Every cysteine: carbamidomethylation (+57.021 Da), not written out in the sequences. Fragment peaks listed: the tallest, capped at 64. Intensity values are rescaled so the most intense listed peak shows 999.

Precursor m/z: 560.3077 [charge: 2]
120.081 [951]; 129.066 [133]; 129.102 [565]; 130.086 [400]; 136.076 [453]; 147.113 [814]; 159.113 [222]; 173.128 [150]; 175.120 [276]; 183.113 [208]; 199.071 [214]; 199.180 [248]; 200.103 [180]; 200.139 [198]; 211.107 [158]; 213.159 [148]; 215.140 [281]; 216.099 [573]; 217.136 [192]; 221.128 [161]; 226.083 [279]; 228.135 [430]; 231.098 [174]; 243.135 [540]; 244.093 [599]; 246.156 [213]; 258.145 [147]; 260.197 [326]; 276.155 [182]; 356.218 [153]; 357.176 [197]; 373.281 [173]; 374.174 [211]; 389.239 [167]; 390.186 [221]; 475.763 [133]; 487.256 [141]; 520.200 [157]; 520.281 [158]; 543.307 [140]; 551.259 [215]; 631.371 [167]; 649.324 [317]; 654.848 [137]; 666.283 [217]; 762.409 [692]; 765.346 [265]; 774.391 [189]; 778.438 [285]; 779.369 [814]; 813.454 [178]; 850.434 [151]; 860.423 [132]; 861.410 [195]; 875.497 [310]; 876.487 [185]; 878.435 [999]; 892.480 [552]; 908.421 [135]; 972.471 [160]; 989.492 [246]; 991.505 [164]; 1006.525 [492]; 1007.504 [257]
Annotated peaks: 147.113 -> y_1; 260.197 -> y_2; 373.281 -> y_3; 631.371 -> y_5; 778.438 -> y_6; 892.480 -> y_7; 1006.525 -> y_8; 228.135 -> b_2; 860.423 -> b_7; 129.102 -> y_1-H2O; 130.086 -> y_1-NH3; 989.492 -> y_8-NH3; 211.107 -> b_2-NH3; 200.139 -> a_2; 356.218 -> internal-EIL; 120.081 -> Imm-F
Best match: INNFEEILK
Match confidence: 99%
PTMs: none | Elemental formula: C51H82N12O16 | Error: +3.3 ppm | Bond coverage: 7 of 8 | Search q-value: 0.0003 | Precursor neutral mass: 1118.601 Da

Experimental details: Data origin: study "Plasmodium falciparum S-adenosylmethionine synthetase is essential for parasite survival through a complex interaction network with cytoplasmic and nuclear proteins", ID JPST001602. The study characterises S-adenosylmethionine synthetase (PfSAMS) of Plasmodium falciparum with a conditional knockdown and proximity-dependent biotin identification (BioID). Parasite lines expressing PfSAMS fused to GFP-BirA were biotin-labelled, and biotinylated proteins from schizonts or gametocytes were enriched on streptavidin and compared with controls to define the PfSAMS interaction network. Conditions of this sample: organism: Plasmodium falciparum; strain: NF54; extract: streptavidin pull-down of biotinylated proteins; method: nanoLC-MS/MS Orbitrap Exploris 480 DDA positive mode. The peptides come from proteins digested with trypsin. The method of fragmentation was HCD.